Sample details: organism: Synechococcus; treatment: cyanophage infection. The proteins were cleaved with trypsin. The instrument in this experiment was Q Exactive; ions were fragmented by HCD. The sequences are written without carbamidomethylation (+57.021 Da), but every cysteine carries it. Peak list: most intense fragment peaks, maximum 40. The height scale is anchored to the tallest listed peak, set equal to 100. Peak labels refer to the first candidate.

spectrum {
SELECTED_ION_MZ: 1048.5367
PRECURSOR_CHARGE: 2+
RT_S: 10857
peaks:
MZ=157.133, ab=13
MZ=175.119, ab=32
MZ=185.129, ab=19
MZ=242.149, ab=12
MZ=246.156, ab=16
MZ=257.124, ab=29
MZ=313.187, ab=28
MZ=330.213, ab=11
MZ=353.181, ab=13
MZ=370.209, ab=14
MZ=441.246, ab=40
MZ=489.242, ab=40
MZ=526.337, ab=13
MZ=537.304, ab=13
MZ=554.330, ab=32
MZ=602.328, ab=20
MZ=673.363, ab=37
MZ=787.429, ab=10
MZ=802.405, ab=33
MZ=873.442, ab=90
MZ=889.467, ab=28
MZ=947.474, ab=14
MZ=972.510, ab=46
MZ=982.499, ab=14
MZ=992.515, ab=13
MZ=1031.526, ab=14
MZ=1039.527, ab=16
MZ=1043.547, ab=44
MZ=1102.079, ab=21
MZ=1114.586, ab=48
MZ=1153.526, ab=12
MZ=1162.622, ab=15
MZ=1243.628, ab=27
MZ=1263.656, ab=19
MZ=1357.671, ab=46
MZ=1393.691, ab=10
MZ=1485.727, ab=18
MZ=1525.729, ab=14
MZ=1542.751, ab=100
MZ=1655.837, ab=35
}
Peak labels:
* 175.119 = y1 +R
* 246.156 = y2 +A
* 489.242 = y4 +NE
* 602.328 = y5 +I
* 673.363 = y6 +A
* 802.405 = y7 +E
* 873.442 = y8 +A
* 972.510 = y9 +V
* 1043.547 = y10 +A
* 1114.586 = y11 +A
* 1243.628 = y12 +E
* 1357.671 = y13 +N
* 1485.727 = y14 +Q
* 1542.751 = y15 +G
* 1655.837 = y16 +L
* 185.129 = b2 +AL
* 313.187 = b3 +Q
* 441.246 = b4 +Q
* 554.330 = b5 +L
* 982.499 = b9
* 1525.729 = y15-NH3
* 947.474 = y18-H2O 2+
* 537.304 = b5-NH3
* 157.133 = a2
* 526.337 = a5
* 1039.527 = p-H2O 2+
* 242.149 = int(LQ)
* 257.124 = int(QQ)
* 370.209 = int(LQQ)
Candidate: ALQQLGQNEAAVAEAINEAR [confident]
Mods: none | Molecular formula: C87H146N28O32 | Precursor error: -3.3 ppm | Intensity explained: 84% | Measured neutral mass: 2095.059 Da | Order not fixed by the main ion series: A1-L2, N17-E18